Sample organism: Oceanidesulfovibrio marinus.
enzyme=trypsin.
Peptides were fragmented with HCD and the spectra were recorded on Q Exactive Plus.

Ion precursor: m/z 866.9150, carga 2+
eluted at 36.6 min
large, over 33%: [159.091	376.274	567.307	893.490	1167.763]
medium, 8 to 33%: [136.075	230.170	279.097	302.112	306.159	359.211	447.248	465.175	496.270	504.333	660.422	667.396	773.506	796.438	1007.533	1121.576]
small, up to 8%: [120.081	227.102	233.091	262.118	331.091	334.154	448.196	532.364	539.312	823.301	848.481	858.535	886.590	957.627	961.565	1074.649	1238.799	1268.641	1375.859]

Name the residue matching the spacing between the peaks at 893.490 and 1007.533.
With a residue mass of 114.043, asparagine (N) matches the gap of 114.043.

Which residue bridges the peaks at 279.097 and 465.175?
That is a gap of 186.078, so it matches tryptophan (W) (residue mass 186.079).

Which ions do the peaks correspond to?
[(376.274, "y1 +K[TMT6plex]"), (504.333, "y2 +Q"), (667.396, "y3 +Y"), (796.438, "y4 +E"), (893.490, "y5 +P"), (447.248, "y5^2"), (1007.533, "y6 +N"), (1121.576, "y7 +N"), (1268.641, "y8 +F"), (279.097, "b2 +YD"), (465.175, "b3 +W"), (823.301, "b6-17"), (227.102, "PE internal"), (262.118, "FN internal"), (302.112, "DW internal"), (306.159, "WF-28 internal"), (334.154, "WF internal"), (448.196, "WFN internal"), (120.081, "immonium F"), (136.075, "immonium Y"), (159.091, "immonium W"), (230.170, "intact tag")]

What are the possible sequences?
YDWFNNPEYQK[TMT6plex]
How sure: very high, 99%

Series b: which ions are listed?
b2 and b3.

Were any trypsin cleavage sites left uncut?
None.

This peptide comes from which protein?
Carbohydrate ABC transporter substrate-binding protein (DQK91_16830, A0A6P1ZCR0), residues 198 to 208 (shared; other genes: 1).

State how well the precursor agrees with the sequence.
The error is +3.4 ppm, given a calculated m/z of 866.9121.